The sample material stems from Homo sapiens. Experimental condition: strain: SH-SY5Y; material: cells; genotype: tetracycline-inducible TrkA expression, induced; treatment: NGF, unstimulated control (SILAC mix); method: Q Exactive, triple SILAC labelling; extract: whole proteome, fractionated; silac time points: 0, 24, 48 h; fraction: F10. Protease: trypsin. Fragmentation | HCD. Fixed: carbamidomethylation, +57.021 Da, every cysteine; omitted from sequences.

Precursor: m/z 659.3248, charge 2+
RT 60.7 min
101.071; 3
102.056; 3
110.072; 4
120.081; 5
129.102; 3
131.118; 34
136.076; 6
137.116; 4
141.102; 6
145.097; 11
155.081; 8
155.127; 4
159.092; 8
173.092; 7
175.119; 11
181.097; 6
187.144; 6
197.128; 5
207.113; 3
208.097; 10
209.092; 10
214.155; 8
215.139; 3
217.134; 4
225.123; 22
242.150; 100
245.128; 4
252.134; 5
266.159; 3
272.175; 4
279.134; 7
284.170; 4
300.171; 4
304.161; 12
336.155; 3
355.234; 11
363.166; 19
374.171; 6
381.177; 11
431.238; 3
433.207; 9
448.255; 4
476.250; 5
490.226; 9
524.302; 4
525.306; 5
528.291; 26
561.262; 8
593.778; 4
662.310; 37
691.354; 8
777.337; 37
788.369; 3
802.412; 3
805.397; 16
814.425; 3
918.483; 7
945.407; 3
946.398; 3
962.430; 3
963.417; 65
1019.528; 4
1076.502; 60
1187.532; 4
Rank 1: LQLWDTAGQ[Deamidated]ER (prob. 35%) / LQIWDTAGQ[Deamidated]ER (prob. 35%) / IQLWDTAGQ[Deamidated]ER (prob. 20%) / IQIWDTAGQ[Deamidated]ER (prob. 10%)
The I/L forms fit the peaks equally well.
Fragment ions (first sequence): 101.07 [Imm-Q], 102.06 [Imm-E], 145.10 [int(TA-CO)], 155.08 [int(TA-H2O)], 159.09 [Imm-W], 173.09 [int(TA)], 175.12 [y1], 214.16 [a2], 225.12 [b2-NH3], 242.15 [b2], 272.18 [int(LW-CO)], 300.17 [int(LW)], 304.16 [y2], 355.23 [b3], 433.21 [y3], 490.23 [y4], 561.26 [y5], 593.78 [y10-H2O^2+], 662.31 [y6], 777.34 [y7], 945.41 [y8-H2O], 946.40 [y8-NH3], 963.42 [y8], 1076.50 [y9], 1187.53 [y10-NH3]